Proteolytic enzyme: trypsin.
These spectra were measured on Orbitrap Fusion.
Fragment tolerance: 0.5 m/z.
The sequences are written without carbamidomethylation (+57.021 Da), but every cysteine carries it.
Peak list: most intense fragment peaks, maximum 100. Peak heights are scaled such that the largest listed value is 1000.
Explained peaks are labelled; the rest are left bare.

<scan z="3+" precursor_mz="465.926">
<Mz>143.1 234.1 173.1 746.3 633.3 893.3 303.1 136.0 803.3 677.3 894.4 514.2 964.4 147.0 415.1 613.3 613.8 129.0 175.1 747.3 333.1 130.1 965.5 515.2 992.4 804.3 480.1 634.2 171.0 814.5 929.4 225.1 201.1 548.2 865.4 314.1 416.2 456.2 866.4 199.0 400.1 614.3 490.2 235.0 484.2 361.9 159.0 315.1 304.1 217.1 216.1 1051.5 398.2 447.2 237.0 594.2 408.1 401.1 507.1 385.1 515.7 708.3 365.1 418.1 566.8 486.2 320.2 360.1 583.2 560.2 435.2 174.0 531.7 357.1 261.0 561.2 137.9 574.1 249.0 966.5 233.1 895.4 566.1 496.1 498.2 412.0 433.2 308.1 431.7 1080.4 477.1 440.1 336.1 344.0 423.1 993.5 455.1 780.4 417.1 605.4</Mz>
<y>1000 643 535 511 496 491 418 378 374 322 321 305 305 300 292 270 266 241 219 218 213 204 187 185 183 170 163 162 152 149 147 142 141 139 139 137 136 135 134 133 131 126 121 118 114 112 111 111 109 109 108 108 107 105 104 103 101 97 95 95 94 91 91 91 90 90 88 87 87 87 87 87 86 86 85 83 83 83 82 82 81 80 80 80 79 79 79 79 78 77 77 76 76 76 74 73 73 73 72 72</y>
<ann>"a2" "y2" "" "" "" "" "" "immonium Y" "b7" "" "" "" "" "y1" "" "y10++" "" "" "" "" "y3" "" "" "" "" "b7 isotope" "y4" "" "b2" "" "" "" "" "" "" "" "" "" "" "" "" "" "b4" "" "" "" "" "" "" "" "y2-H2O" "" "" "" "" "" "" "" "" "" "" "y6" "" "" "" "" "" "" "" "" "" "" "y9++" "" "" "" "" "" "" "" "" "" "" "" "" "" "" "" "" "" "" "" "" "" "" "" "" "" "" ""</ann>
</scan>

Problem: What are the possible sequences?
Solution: GLYRPTDIFVSK
Estimated confidence: confident, 99%

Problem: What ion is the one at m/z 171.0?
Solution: m/z 171.0 corresponds to b2, i.e. the first 2 residues (GL), charge 1+.

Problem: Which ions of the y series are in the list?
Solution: y1, y2, y3, y4, y6, y9 and y10.

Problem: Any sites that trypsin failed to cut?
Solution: The peptide contains none.

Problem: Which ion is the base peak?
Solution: What appears at m/z 143.1 is a2, namely the first 2 residues (GL), charge 1+, minus CO.